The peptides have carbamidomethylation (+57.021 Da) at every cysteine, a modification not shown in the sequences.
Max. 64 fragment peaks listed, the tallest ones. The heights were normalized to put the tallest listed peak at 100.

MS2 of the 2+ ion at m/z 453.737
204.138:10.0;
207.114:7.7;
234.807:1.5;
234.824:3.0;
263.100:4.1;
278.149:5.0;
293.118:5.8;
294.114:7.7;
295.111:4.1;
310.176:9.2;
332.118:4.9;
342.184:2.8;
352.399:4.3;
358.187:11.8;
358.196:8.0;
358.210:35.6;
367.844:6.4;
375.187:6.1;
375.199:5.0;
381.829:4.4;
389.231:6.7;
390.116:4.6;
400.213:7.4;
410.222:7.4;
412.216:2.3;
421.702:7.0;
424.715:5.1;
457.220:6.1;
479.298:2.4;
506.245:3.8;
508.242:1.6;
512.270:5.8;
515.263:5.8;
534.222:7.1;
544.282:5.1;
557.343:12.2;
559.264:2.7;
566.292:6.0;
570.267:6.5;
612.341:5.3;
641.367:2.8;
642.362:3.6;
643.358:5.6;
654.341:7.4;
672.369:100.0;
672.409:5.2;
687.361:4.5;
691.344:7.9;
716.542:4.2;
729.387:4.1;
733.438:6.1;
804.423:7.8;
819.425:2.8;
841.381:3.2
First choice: SFDAKPGGK (99%)
Modifications: none; Explained intensity: 41%; Backbone bonds with an ion: 5 of 8; Taxon: Caulobacter vibrioides; Observed mass: 905.459 Da; Residues the ladder does not order: A4-K5, P6-G7, G8-K9
Fragment matches: 204.138 = y2; 358.210 = y4; 557.343 = y6; 672.369 = y7; 410.222 = y8 2+; 207.114 = a2

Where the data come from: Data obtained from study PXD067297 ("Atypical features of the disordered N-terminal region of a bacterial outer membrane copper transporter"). Origin (species): Caulobacter vibrioides NA1000. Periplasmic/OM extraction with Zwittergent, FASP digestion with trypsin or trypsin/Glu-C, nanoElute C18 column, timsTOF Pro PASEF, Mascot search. Recorded for this sample: strain: NA1000; medium: PYE. Cleavage enzyme: trypsin. Recorded on timsTOF Pro.